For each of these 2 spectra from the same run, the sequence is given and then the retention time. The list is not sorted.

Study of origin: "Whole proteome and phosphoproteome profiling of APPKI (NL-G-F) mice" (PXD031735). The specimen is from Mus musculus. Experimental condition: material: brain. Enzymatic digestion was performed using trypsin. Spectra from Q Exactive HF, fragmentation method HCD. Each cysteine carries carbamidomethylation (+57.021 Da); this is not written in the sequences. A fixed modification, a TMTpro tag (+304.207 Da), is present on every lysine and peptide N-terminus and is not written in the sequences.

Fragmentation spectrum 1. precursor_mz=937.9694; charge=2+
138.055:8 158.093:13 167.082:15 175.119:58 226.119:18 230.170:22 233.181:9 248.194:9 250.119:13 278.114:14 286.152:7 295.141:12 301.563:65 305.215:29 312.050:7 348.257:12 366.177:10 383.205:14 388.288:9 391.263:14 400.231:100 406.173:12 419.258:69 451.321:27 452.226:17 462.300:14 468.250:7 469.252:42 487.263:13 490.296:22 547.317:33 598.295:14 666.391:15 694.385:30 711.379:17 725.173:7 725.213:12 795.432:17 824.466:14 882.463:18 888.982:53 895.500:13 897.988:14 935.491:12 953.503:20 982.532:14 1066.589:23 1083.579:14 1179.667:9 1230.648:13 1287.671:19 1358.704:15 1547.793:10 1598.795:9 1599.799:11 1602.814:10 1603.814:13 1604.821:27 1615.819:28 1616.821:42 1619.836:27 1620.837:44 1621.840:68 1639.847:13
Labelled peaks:
175.119 y1 +R
400.231 y3 +PQ
419.258 b1 +N
490.296 b2 +A
547.317 b3 +G
694.385 b4 +F
795.432 b5 +T
882.463 b6 +S
953.503 b7 +A
1066.589 b8 +L
1179.667 b9 +L
158.093 y1-NH3
286.152 y2-NH3
383.205 y3-NH3
469.252 y4-H3PO4
598.295 y5-H3PO4
711.379 y6-H3PO4
824.466 y7-H3PO4
895.500 y8-H3PO4
982.532 y9-H3PO4
1083.579 y10-H3PO4
1230.648 y11-H3PO4
1287.671 y12-H3PO4
1358.704 y13-H3PO4
935.491 b7-H2O
391.263 a1
462.300 a2
666.391 a4
888.982 precursor-H3PO4 2+
226.119 int(PQ)
305.215 cleaved tag
Peptide matches:
1. NAGFTSALLES(+79.97)PQR: very strong, 99%
tR = 90.5 min

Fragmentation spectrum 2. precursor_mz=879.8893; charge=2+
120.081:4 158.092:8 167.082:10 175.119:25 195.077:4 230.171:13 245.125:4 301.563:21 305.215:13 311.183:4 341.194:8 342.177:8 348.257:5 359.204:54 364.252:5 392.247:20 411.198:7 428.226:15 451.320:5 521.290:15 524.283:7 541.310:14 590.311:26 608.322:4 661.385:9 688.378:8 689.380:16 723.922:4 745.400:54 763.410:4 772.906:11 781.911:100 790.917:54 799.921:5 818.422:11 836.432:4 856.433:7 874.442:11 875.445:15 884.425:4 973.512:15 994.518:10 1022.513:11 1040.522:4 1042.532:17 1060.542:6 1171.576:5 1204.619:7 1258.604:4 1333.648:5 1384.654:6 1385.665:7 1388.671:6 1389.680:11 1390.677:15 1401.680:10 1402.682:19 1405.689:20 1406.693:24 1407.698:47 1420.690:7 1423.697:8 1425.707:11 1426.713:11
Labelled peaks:
175.119 y1 +R
359.204 y3 +PS
392.247 b1 +S
521.290 b2 +E
158.092 y1-NH3
245.125 y2-NH3
341.194 y3-H2O
342.177 y3-NH3
428.226 y4-H3PO4
541.310 y5-H3PO4
688.378 y6-H3PO4
745.400 y7-H3PO4
874.442 y8-H3PO4
973.512 y9-H3PO4
590.311 b3-H3PO4
689.380 b4-H3PO4
818.422 b5-H3PO4
875.445 b6-H3PO4
1022.513 b7-H3PO4
364.252 a1
120.081 imm(F)
305.215 cleaved tag
Peptide matches:
1. SES(+79.97)VEGFLS(+79.97)PSR: very strong, 98%
tR = 88.8 min